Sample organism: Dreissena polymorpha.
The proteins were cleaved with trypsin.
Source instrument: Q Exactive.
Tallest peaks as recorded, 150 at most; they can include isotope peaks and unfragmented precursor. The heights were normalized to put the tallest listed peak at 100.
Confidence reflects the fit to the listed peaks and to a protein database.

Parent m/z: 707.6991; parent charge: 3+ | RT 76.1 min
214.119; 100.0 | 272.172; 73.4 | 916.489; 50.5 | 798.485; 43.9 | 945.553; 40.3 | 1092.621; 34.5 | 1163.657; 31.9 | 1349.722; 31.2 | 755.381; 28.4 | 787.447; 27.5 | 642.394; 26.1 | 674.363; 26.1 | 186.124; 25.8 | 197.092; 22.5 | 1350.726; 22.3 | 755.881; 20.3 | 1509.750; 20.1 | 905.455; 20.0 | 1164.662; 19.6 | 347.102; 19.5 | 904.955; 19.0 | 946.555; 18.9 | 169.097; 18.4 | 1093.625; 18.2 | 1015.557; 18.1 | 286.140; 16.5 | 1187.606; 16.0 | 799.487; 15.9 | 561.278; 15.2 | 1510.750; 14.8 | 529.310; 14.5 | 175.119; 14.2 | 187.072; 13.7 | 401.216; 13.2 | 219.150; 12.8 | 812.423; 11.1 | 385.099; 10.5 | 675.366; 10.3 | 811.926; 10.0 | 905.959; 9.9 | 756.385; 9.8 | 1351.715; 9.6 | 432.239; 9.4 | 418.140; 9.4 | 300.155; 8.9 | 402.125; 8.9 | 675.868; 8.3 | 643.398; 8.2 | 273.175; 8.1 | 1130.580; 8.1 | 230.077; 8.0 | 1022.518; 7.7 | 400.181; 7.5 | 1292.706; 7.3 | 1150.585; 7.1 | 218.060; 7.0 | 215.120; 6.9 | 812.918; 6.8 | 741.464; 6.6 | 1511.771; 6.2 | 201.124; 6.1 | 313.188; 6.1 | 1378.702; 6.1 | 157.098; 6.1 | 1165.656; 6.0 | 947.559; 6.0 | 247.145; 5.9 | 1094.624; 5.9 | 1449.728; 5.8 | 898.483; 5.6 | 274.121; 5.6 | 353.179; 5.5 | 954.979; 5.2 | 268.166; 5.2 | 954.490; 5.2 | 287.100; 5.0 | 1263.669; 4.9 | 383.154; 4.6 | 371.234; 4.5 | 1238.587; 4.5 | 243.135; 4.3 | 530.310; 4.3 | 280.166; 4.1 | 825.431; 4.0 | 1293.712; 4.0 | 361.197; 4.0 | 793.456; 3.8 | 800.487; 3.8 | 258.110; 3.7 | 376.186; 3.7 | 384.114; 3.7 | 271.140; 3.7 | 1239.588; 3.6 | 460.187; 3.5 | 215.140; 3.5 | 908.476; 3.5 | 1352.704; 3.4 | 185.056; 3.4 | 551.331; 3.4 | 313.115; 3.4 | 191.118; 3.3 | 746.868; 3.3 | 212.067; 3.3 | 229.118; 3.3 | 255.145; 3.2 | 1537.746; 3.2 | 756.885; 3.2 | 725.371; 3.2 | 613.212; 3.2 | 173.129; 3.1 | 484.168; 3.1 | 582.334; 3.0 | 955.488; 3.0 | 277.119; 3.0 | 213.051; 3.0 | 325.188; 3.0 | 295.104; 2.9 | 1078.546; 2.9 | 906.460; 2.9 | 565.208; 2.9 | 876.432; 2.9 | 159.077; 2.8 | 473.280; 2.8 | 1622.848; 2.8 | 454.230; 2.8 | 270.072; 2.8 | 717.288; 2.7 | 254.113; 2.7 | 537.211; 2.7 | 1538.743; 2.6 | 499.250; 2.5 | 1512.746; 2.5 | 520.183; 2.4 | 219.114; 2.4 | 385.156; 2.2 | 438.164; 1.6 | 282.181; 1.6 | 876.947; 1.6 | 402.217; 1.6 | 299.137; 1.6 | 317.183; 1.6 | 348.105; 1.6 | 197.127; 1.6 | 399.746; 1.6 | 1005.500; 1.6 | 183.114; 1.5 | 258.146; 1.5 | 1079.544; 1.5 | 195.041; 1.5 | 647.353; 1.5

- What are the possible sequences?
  {"VNVGEIC[Carbamidomethyl]GEAFFGVLKEPR": 0.99}

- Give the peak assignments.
  214.119 (b(2)); 272.172 (y(2)); 798.485 (y(7)); 945.553 (y(8)); 1092.621 (y(9)); 1163.657 (y(10)); 1349.722 (y(12)); 755.381 (y(13)^2+); 642.394 (y(5)); 186.124 (a(2)); 197.092 (b(2)-NH3); 1350.726 (y(12) isotope); 755.881 (y(13)^2+ isotope); 1509.750 (y(13)); 905.455 (y(16)^2+ isotope); 1164.662 (y(10) isotope); 347.102 (C[Carbamidomethyl]GE internal); 904.955 (y(16)^2+); 946.555 (y(8) isotope); 1093.625 (y(9) isotope); 286.140 (VGE internal); 799.487 (y(7) isotope); 1510.750 (y(13) isotope); 529.310 (y(4)); 175.119 (y(1)); 187.072 (GE internal); 401.216 (y(3)); 812.423 (y(14)^2+ isotope); 811.926 (y(14)^2+); 905.959 (y(16)^2+ 2nd isotope); 756.385 (y(13)^2+ 2nd isotope); 418.140 (C[Carbamidomethyl]GEA internal); 300.155 (GEI internal); 643.398 (y(5) isotope); 273.175 (y(2) isotope); 400.181 (NVGE internal); 1292.706 (y(11)); 218.060 (C[Carbamidomethyl]G internal); 215.120 (b(2) isotope); 812.918 (y(14)^2+ 2nd isotope); 741.464 (y(6)); 313.188 (b(3)); 157.098 (VG internal); 1165.656 (y(10) 2nd isotope); 947.559 (y(8) 2nd isotope); 1094.624 (y(9) 2nd isotope); 274.121 (IC[Carbamidomethyl] internal); 353.179 (b(4)-NH3); 954.490 (y(17)^2+); 371.234 (y(6)^2+); 243.135 (EI internal); 530.310 (y(4) isotope); 1293.712 (y(11) isotope); 800.487 (y(7) 2nd isotope); 258.110 (GEA internal); 271.140 (NVG internal); 460.187 (GEIC[Carbamidomethyl] internal); 215.140 (EI-CO internal); 191.118 (AF-CO internal); 746.868 (y(13)-NH3^2+); 255.145 (y(2)-NH3); 756.885 (y(13)^2+ 3rd isotope); 582.334 (y(10)^2+); 906.460 (y(16)^2+ 3rd isotope); 159.077 (GE-CO internal); 473.280 (y(8)^2+); 1622.848 (y(14)); 499.250 (b(5)); 219.114 (AF internal); 402.217 (y(3) isotope); 348.105 (C[Carbamidomethyl]GE internal isotope); 399.746 (y(7)^2+); 258.146 (KE internal)

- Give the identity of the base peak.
  What appears at m/z 214.119 is b(2), namely the first 2 residues (VN), charge 1+.